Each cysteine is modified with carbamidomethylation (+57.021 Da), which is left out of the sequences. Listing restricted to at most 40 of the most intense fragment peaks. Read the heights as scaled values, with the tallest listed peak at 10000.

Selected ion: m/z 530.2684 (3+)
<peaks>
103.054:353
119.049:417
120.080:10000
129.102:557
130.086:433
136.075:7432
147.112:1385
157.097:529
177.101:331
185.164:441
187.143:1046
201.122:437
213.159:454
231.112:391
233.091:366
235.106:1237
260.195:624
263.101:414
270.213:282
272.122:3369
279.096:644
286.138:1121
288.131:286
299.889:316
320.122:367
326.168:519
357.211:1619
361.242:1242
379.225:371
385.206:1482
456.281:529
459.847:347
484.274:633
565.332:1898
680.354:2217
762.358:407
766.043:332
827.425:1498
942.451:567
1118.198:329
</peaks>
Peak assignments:
y1 +K	147.112
y2 +L	260.195
y3 +T	361.242
y5 +GF	565.332
y6 +D	680.354
y7 +F	827.425
y8 +D	942.451
b2 +VG	157.097
b3 +D	272.122
b4 +L	385.206
b5 +V	484.274
b7 +YD	762.358
y1-NH3	130.086
a2	129.102
a4	357.211
a5	456.281
int(LV-CO)	185.164
int(LV)	213.159
int(DF-CO)	235.106
int(DF)	263.101
int(YD)	279.096
int(GDL)	286.138
int(FDG)	320.122
F immonium	120.080
Y immonium	136.075
Best match: VGDLVYDFDGFTLK
Confidence in the match: 99%
Chemical formula: C75H109N15O23
Calculated monoisotopic mass: 1587.7821 Da
Matched intensity: 87%
Backbone bonds with an ion: 11 of 13
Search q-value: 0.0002
Neutral mass: 1587.783 Da
Stretches of unproven order: V1-G2, G10-F11

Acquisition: Species sampled: Brugia malayi. The study maps N-linked glycosylation sites across the proteome of the filarial parasite Brugia malayi at three host stages: adult female worms, adult male worms and microfilariae. Tryptic peptides were deglycosylated with PNGase F in 18O water, either without enrichment (total) or after Fbs1-GYR enrichment of N-glycopeptides. Each stage sample was a pooled lysate analysed in technical triplicate. Recorded for this sample: material: whole worms; time: adult female; treatment: PNGase F deglycosylation in 18O water; extract: total tryptic peptides (no enrichment). Proteins were digested with trypsin. Tandem mass spectra were obtained on Q Exactive by means of HCD fragmentation.